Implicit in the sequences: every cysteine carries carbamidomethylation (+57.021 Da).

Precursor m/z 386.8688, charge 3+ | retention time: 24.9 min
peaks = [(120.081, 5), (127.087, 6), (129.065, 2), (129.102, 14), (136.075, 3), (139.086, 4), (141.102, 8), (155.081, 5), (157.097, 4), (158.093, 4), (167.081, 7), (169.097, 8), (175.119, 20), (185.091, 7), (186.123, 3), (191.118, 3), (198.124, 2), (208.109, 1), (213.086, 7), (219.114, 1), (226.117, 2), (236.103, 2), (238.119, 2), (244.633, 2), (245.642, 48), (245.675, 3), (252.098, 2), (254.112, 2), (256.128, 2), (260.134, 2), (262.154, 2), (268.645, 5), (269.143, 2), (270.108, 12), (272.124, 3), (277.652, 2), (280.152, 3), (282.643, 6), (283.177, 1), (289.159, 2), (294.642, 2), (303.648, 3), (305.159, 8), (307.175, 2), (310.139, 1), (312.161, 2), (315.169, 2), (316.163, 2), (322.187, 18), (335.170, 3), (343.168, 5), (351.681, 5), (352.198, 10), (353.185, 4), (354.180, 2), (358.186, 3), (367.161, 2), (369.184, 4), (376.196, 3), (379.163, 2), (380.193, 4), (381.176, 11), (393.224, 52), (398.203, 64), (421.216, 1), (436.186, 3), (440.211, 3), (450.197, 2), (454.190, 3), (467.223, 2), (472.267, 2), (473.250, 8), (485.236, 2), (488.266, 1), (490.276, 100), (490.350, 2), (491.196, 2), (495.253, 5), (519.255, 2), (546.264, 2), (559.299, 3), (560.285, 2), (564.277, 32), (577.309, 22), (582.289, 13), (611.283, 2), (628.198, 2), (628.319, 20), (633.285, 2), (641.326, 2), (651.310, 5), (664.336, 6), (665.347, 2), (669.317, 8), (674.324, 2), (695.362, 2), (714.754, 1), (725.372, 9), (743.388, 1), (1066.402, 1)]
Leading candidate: KGPDPSSPAFR
Confidence in the match: 99%
Modified residues: none; Mass error: +1.4 ppm; Bonds covered: 9 of 10; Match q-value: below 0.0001; Protein: Thrombospondin-1 (THBS1, P07996); Residues: 50-60; Neutral mass: 1157.585 Da
Peaks accounted for: 120.081: immonium F, 127.087: int. GP-CO, 155.081: int. GP, 157.097: int. PS-CO, 158.093: y1-NH3, 167.081: int. PS-H2O, 169.097: b2-NH3, 175.119: y1, 185.091: int. PS, 186.123: b2, 191.118: int. AF-CO, 213.086: int. PD, 219.114: int. AF, 238.119: int. SPA-H2O, 245.642: y4++, 254.112: int. PSS-H2O, 256.128: int. SPA, 270.108: int. GPD, 272.124: int. PSS, 280.152: y5-H2O++, 282.643: b6-H2O++, 283.177: b3, 289.159: y5++, 305.159: y2-NH3, 310.139: int. PDP, 316.163: int. PAF, 322.187: y2, 367.161: int. GPDP, 376.196: y3-NH3, 380.193: b4-H2O, 381.176: b4-NH3, 393.224: y3, 398.203: b4, 440.211: int. PSSPA, 472.267: y4-H2O, 473.250: y4-NH3, 490.276: y4, 495.253: b5, 559.299: y5-H2O, 560.285: y5-NH3, 564.277: b6-H2O, 577.309: y5, 582.289: b6, 641.326: a7, 651.310: b7-H2O, 664.336: y6, 669.317: b7, 743.388: y7-H2O

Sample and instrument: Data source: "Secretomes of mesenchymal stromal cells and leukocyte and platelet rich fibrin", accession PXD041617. The sample was taken from Homo sapiens. The sample: material: L-PRF conditioned medium; extract: conditioned medium, 3 kDa ultrafiltration. The digestion used trypsin. Fragmentation: HCD; instrument: LTQ Orbitrap Elite.